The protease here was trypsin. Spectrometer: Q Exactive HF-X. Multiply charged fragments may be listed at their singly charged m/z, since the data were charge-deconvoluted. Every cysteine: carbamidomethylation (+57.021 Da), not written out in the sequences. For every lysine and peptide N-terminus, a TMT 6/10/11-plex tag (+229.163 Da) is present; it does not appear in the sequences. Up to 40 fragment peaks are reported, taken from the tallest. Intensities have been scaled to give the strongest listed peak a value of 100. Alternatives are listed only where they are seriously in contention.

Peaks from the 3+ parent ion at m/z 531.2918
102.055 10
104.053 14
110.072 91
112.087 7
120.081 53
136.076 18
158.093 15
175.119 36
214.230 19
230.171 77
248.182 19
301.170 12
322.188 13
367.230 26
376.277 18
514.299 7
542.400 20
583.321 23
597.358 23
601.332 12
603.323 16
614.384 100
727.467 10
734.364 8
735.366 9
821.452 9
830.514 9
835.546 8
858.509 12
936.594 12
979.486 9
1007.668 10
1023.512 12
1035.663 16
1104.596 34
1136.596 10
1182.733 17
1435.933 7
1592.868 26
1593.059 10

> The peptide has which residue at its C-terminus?
R, that is, arginine.

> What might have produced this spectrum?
{"RLDLMMNVNTR": "secure, 99%"}

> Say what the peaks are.
175.119	y1
603.323	y5
734.364	y6
614.384	b3
727.467	b4
858.509	b5
158.093	y1-17
597.358	b3-17
830.514	a5
104.053	Imm-M
112.087	Imm-R-17
230.171	whole tag

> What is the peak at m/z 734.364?
m/z 734.364: y6, the last 6 residues (MNVNTR), charge 1+.